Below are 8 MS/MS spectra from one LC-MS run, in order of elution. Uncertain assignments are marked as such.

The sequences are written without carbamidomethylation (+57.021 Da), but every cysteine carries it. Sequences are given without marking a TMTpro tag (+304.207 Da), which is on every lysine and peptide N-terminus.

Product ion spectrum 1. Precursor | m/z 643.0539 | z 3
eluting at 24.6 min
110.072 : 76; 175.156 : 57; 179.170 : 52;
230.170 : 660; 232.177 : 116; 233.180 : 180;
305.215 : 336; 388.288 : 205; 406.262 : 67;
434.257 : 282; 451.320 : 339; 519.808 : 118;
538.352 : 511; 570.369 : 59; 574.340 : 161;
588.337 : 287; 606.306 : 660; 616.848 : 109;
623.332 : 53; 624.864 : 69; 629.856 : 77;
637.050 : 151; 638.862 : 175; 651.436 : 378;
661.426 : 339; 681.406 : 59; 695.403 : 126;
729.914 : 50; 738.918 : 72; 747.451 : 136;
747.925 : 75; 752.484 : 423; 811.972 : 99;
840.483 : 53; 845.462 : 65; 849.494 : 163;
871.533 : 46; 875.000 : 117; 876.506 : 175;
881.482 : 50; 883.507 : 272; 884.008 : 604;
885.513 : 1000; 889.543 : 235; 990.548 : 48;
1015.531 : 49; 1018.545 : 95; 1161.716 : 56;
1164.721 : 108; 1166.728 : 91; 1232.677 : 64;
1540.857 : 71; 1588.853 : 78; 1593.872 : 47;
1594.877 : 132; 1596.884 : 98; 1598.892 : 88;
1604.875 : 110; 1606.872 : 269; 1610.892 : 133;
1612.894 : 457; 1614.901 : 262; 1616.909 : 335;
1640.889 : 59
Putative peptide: EGDKHTLSK
ID confidence: 0.99
Identified fragments: 110.072 = immonium H | 305.215 = tag ion | 406.262 = a1+ | 434.257 = b1+ | 451.320 = y1+ | 519.808 = b4++ | 538.352 = y2+ | 588.337 = b5++ | 606.306 = b3+ | 629.856 = b6-H2O++ | 637.050 = precursor-H2O+++ | 638.862 = b6++ | 651.436 = y3+ | 661.426 = y6++ | 695.403 = b7++ | 729.914 = b8-H2O++ | 738.918 = b8++ | 747.451 = y8++ | 752.484 = y4+ | 871.533 = y5-H2O+ | 889.543 = y5+

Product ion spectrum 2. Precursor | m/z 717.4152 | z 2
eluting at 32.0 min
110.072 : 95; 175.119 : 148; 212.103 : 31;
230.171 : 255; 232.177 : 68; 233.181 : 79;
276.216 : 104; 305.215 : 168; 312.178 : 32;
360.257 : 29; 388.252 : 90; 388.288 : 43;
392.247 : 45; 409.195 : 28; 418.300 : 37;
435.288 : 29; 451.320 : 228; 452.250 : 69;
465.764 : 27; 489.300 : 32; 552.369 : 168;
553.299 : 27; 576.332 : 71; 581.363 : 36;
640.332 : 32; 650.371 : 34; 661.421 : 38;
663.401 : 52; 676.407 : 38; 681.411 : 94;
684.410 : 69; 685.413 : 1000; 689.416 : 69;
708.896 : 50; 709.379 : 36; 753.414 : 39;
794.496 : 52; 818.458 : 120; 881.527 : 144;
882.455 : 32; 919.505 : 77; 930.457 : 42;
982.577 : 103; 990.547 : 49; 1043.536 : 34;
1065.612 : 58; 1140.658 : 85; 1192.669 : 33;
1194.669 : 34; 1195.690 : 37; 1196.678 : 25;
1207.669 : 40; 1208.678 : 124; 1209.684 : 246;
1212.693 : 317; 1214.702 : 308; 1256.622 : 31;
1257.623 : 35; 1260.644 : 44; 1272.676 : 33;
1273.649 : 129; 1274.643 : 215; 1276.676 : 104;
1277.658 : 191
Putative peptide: M(+15.99)TSLETK
ID confidence: 0.99
Identified fragments: 305.215 = tag ion | 451.320 = y1+ | 452.250 = b1+ | 489.300 = b2-CH4SO+ | 552.369 = y2+ | 553.299 = b2+ | 576.332 = b3-CH4SO+ | 640.332 = b3+ | 663.401 = y3-H2O+ | 681.411 = y3+ | 685.413 = precursor-CH4SO++ | 689.416 = b4-CH4SO+ | 708.896 = precursor-NH3++ | 753.414 = b4+ | 794.496 = y4+ | 818.458 = b5-CH4SO+ | 881.527 = y5+ | 882.455 = b5+ | 919.505 = b6-CH4SO+ | 982.577 = y6+

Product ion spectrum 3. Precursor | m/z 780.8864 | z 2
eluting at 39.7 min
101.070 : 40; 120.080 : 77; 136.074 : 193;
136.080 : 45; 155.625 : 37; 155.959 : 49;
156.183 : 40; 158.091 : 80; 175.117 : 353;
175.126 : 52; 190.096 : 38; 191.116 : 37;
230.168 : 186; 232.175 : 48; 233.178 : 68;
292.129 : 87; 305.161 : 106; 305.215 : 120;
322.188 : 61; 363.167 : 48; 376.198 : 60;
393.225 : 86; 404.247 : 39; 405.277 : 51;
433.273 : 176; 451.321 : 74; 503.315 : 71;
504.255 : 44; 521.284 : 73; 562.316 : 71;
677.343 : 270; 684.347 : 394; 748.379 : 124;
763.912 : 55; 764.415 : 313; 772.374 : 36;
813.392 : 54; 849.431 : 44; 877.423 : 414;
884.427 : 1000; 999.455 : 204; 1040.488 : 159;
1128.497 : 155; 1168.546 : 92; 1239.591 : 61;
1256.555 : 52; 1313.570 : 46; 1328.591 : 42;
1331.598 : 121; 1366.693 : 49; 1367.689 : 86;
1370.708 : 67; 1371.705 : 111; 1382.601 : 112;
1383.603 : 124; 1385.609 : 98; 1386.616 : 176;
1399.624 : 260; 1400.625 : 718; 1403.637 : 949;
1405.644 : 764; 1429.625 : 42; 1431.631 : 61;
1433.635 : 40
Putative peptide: QEDAEYQAFR
ID confidence: 0.99
Identified fragments: 101.070 = immonium Q | 120.080 = immonium F | 136.074 = immonium Y | 158.091 = y1-NH3+ | 175.117 = y1+ | 292.129 = int(YQ) | 305.161 = y2-NH3+ | 305.215 = tag ion | 322.188 = y2+ | 363.167 = int(YQA) | 376.198 = y3-NH3+ | 393.225 = y3+ | 405.277 = a1+ | 433.273 = b1+ | 504.255 = y4-NH3+ | 521.284 = y4+ | 562.316 = b2+ | 677.343 = b3+ | 684.347 = y5+ | 748.379 = b4+ | 772.374 = precursor-NH3++ | 813.392 = y6+ | 849.431 = a5+ | 877.423 = b5+ | 884.427 = y7+ | 999.455 = y8+ | 1040.488 = b6+ | 1128.497 = y9+ | 1168.546 = b7+ | 1239.591 = b8+

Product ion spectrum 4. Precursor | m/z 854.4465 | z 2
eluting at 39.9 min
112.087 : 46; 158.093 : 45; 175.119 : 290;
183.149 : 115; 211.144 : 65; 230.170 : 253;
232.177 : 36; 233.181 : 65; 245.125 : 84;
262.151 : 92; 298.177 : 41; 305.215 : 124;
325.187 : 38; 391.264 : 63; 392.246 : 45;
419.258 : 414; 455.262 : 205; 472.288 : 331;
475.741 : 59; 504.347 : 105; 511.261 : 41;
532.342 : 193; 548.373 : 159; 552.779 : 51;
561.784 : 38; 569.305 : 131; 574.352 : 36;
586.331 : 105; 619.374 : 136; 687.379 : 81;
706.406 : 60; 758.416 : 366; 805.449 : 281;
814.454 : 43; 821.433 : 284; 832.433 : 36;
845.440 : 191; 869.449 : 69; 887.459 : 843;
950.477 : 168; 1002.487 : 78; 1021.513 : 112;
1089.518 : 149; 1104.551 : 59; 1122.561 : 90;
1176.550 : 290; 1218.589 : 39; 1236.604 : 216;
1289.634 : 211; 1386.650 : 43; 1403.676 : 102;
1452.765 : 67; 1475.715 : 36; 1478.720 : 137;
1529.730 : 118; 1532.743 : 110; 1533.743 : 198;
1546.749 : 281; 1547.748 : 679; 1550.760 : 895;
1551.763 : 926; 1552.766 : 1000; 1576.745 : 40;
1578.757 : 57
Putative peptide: NLSSDEATNPISR
ID confidence: 0.99
Identified fragments: 112.087 = immonium R-NH3 | 158.093 = y1-NH3+ | 175.119 = y1+ | 183.149 = int(PI-CO) | 211.144 = int(PI) | 245.125 = y2-NH3+ | 262.151 = y2+ | 298.177 = int(PIS) | 305.215 = tag ion | 325.187 = int(NPI) | 391.264 = a1+ | 419.258 = b1+ | 455.262 = y4-NH3+ | 472.288 = y4+ | 504.347 = a2+ | 532.342 = b2+ | 569.305 = y5-NH3+ | 586.331 = y5+ | 619.374 = b3+ | 687.379 = y6+ | 706.406 = b4+ | 758.416 = y7+ | 821.433 = b5+ | 845.440 = precursor-H2O++ | 869.449 = y8-H2O+ | 887.459 = y8+ | 950.477 = b6+ | 1002.487 = y9+ | 1021.513 = b7+ | 1089.518 = y10+ | 1104.551 = b8-H2O+ | 1122.561 = b8+ | 1176.550 = y11+ | 1218.589 = b9-H2O+ | 1236.604 = b9+ | 1289.634 = y12+

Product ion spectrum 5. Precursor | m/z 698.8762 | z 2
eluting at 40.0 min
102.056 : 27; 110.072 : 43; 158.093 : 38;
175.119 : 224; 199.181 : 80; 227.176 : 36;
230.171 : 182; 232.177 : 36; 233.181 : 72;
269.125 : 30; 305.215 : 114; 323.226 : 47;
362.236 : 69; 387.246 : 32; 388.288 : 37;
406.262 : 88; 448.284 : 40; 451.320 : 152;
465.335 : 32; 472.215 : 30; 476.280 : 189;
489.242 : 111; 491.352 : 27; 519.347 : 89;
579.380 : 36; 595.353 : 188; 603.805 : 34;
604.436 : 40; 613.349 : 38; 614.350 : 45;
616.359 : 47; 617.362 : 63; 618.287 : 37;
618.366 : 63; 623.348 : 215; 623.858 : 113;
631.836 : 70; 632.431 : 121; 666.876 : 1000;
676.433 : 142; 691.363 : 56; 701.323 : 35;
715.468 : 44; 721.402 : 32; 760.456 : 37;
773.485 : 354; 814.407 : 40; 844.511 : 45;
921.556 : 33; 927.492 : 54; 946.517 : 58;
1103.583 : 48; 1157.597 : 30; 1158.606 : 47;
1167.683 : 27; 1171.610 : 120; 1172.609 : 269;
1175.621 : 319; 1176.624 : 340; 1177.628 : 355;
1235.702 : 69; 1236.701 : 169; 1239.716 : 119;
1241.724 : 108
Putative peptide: TLLM(+15.99)ENAER
ID confidence: 0.90
Identified fragments: 102.056 = immonium E | 158.093 = y1-NH3+ | 175.119 = y1+ | 305.215 = tag ion | 406.262 = b1+ | 472.215 = y4-NH3+ | 489.242 = y4+ | 491.352 = a2+ | 519.347 = b2+ | 604.436 = a3+ | 618.287 = y5+ | 632.431 = b3+ | 666.876 = precursor-CH4SO++ | 701.323 = y6-CH4SO+ | 715.468 = b4-CH4SO+ | 814.407 = y7-CH4SO+ | 844.511 = b5-CH4SO+ | 927.492 = y8-CH4SO+

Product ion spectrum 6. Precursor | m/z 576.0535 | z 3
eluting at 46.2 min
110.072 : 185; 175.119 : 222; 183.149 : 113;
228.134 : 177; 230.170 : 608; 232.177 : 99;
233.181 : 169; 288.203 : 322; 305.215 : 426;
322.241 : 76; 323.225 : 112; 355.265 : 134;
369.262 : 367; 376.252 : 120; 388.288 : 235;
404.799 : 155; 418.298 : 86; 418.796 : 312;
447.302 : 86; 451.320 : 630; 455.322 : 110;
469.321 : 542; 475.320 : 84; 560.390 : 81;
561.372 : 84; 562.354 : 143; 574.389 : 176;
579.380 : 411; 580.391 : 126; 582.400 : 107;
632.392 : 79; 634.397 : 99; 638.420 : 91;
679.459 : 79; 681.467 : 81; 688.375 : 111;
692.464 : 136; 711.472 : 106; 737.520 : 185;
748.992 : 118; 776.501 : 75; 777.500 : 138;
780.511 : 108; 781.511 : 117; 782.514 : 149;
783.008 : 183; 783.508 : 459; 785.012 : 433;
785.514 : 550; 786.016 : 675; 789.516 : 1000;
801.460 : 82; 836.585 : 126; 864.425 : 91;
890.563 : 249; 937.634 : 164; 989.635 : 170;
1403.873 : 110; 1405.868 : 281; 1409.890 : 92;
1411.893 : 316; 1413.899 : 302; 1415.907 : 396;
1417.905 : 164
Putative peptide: KVTPLQK
ID confidence: 0.99
Identified fragments: 305.215 = tag ion | 369.262 = b1++ | 418.796 = b2++ | 451.320 = y1+ | 469.321 = b3++ | 561.372 = y2-H2O+ | 562.354 = y2-NH3+ | 574.389 = b5++ | 579.380 = y2+ | 638.420 = b6++ | 692.464 = y3+ | 737.520 = b1+ | 789.516 = y4+ | 836.585 = b2+ | 890.563 = y5+ | 937.634 = b3+ | 989.635 = y6+

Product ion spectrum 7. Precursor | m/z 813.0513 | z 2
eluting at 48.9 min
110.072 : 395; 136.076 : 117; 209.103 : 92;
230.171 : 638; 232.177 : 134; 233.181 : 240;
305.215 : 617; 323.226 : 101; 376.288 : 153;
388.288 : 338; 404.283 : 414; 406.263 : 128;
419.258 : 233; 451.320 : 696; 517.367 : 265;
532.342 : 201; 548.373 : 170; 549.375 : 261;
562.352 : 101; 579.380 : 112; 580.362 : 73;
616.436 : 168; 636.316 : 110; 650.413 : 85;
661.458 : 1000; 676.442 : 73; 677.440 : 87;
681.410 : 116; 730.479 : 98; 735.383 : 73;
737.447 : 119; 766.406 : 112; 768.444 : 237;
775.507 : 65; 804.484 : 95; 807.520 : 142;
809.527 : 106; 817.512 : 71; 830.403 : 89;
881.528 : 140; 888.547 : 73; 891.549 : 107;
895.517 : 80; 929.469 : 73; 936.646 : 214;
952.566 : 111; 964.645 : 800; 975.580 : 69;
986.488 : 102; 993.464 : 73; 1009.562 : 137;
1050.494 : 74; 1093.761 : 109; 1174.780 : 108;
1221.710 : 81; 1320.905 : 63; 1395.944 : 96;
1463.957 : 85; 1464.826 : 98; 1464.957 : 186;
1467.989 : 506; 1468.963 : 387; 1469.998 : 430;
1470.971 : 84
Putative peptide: VAGKPLK
ID confidence: 0.60
Identified fragments: 305.215 = tag ion | 376.288 = a1+ | 404.283 = b1+ | 451.320 = y1+ | 532.342 = b3+ | 579.380 = b6-NH3++ | 661.458 = y3+ | 936.646 = a4+ | 964.645 = b4+ | 1093.761 = y4+ | 1174.780 = b6+
Apparently also in the isolation window: VLVNSASAQK, charge 2, m/z 813.00; its peaks: 517.367 = b2+ | 616.436 = b3+ | 650.413 = y3+ | 730.479 = b4+ | 737.447 = y4+ | 817.512 = b5+ | 888.547 = b6+ | 895.517 = y6+ | 975.580 = b7+ | 1009.562 = y7+ | 1221.710 = y9+

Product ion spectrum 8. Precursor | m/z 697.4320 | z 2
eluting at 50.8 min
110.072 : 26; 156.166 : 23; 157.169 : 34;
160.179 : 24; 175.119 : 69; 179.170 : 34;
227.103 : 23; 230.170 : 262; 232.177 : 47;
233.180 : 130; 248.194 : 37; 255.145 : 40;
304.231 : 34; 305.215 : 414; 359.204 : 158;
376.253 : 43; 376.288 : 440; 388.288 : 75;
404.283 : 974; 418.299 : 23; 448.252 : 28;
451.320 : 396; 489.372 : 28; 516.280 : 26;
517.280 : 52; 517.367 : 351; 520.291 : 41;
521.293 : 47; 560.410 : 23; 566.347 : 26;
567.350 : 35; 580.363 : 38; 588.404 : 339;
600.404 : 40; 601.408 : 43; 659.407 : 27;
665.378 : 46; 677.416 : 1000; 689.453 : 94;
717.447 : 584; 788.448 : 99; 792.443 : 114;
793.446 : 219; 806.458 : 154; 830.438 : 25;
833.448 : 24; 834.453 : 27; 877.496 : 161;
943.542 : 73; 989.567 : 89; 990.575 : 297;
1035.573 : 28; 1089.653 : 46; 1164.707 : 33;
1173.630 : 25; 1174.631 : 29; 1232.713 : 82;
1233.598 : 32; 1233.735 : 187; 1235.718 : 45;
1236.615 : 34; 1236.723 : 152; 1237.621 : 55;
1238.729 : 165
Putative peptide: VLAEPEK
ID confidence: 0.99
Identified fragments: 227.103 = int(EP) | 305.215 = tag ion | 376.288 = a1+ | 404.283 = b1+ | 451.320 = y1+ | 489.372 = a2+ | 517.367 = b2+ | 560.410 = a3+ | 580.363 = y2+ | 588.404 = b3+ | 659.407 = y3-H2O+ | 677.416 = y3+ | 689.453 = a4+ | 717.447 = b4+ | 788.448 = y4-H2O+ | 806.458 = y4+ | 877.496 = y5+ | 943.542 = b6+ | 990.575 = y6+

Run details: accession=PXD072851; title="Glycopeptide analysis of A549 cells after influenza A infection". Digested with trypsin. Peptide fragmentation: HCD.